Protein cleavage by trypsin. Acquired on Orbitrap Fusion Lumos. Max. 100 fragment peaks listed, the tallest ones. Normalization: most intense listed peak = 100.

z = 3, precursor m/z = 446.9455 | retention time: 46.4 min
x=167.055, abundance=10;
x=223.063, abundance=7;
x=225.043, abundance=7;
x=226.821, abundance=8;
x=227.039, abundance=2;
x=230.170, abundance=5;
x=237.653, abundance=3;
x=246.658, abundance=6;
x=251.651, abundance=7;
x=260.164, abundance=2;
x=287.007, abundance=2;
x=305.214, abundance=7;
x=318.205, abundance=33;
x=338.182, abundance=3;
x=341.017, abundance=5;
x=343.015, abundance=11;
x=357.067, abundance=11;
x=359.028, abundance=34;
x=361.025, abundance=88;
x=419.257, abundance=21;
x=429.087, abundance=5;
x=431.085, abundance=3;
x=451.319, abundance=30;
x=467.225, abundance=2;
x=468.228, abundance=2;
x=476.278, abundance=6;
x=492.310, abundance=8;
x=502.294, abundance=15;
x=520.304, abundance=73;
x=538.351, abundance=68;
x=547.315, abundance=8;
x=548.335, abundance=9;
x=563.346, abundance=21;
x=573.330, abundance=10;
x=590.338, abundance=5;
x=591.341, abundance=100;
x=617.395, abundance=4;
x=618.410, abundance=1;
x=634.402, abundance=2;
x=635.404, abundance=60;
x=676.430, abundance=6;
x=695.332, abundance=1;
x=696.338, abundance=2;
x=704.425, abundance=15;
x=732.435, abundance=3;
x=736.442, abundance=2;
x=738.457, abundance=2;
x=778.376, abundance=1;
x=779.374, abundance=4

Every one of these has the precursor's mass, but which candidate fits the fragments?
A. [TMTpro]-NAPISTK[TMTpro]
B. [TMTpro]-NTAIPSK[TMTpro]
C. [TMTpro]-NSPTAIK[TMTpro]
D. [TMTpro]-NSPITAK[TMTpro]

Choice B, [TMTpro]-NTAIPSK[TMTpro]. Matched b and y ion counts: 2 for A, 8 for B, 2 for C and 2 for D.

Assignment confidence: 99%
Interpreted peaks: 305.214 -> tag ion, 318.205 -> y3(2+), 419.257 -> b1, 451.319 -> y1, 492.310 -> a2, 502.294 -> b2-18, 520.304 -> b2, 538.351 -> y2, 563.346 -> a3, 573.330 -> b3-18, 591.341 -> b3, 617.395 -> y3-18, 635.404 -> y3, 676.430 -> a4, 704.425 -> b4